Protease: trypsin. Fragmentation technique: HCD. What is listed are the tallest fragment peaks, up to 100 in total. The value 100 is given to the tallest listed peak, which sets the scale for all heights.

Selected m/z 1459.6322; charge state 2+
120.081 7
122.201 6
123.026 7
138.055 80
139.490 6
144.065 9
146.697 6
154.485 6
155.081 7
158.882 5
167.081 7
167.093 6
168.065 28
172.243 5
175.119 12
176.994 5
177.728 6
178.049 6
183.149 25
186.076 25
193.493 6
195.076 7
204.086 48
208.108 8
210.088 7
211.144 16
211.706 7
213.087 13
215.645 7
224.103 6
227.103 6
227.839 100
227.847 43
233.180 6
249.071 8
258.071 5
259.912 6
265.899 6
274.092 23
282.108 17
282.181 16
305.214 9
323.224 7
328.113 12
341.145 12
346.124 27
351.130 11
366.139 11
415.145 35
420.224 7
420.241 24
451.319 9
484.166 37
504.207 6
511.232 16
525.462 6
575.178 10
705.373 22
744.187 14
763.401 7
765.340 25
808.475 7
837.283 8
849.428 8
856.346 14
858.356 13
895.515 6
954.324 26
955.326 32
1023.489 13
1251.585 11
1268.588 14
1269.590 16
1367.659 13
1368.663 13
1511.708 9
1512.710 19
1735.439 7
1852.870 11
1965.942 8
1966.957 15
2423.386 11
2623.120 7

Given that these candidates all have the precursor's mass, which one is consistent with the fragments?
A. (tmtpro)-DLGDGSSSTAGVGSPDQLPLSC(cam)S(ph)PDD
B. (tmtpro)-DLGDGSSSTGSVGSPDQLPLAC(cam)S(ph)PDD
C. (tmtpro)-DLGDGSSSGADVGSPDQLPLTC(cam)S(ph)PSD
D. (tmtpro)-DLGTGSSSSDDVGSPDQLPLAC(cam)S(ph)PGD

Answer: B

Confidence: firm
Annotation:
mz,ion
415.145,y4-98
346.124,y3
954.324,y8
420.241,b1
705.373,b4
282.181,internal PLA
1269.590,b11 iso1
1268.588,b11
744.187,y6
856.346,y8-98
1368.663,b12 iso1
1023.489,b8
1367.659,b12
341.145,internal PDQ
328.113,y3-18
575.178,y5-98
305.214,intact tag
1511.708,b14
249.071,y2
849.428,b6